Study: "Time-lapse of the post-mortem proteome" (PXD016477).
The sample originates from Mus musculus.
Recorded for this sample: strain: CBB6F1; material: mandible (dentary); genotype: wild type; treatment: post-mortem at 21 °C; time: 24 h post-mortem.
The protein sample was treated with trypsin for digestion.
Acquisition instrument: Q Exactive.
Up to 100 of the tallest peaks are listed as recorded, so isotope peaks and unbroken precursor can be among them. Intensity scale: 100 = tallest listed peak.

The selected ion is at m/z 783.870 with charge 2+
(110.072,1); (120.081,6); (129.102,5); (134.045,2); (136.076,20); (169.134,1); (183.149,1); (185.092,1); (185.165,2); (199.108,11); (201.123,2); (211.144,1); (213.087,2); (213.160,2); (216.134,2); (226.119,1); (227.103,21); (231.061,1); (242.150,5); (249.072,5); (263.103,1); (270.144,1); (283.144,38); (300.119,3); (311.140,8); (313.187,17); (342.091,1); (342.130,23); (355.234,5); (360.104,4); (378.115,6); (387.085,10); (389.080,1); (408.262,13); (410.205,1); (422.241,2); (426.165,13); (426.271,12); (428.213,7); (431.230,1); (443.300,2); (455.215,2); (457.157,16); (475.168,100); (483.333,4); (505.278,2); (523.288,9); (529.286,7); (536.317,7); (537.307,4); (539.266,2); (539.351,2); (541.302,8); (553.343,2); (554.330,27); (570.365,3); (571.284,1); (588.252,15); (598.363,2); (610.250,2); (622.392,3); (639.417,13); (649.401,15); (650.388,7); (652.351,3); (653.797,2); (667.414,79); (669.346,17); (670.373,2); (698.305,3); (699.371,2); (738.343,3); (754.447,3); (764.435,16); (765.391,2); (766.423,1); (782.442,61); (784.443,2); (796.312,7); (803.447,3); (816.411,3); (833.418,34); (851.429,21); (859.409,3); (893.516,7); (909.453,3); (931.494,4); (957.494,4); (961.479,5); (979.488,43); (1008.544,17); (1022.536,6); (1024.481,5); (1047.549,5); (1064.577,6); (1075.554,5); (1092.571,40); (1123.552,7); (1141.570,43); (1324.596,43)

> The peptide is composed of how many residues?
Residue count: 13.

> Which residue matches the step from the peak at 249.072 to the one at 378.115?
The gap equals 129.043 and corresponds to glutamate (E), which has a residue mass of 129.043.

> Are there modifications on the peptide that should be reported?
No, nothing to report.

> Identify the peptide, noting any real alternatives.
YFDPSKIQLPEDD
Estimated confidence: confident, 99%

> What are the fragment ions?
imm(F) 120.081 | y1 134.045 | imm(Y) 136.076 | int(LP-CO) 183.149 | int(PS) 185.092 | int(PE-CO) 199.108 | int(LP) 211.144 | int(DP) 213.087 | int(SK) 216.134 | int(PE) 227.103 | y2-H2O 231.061 | int(IQ) 242.150 | y2 249.072 | int(FD) 263.103 | a2 283.144 | int(DPS) 300.119 | b2 311.140 | int(PSK) 313.187 | int(PED) 342.130 | int(IQL) 355.234 | y3-H2O 360.104 | y3 378.115 | b3 426.165 | int(PSKI) 426.271 | int(DPSK) 428.213 | int(LPED) 455.215 | y4-H2O 457.157 | y4 475.168 | int(PSKIQ) 554.330 | y10 2+ 571.284 | y5 588.252 | b5 610.250 | int(PSKIQL) 667.414 | y6-H2O 698.305 | b6 738.343 | b7-H2O 833.418 | b7 851.429 | y8 957.494 | b8-H2O 961.479 | b8 979.488 | a9 1064.577 | b9-NH3 1075.554 | b9 1092.571 | y10-H2O 1123.552 | y10 1141.570

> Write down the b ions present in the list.
b2, b3, b5, b6, b7, b8 and b9.

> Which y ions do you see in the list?
y1, y2, y3, y4, y5, y8 and y10.

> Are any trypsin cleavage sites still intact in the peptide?
1 found, after K6.

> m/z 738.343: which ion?
m/z 738.343 is identified as b6, representing the first 6 residues (YFDPSK), charge 1+.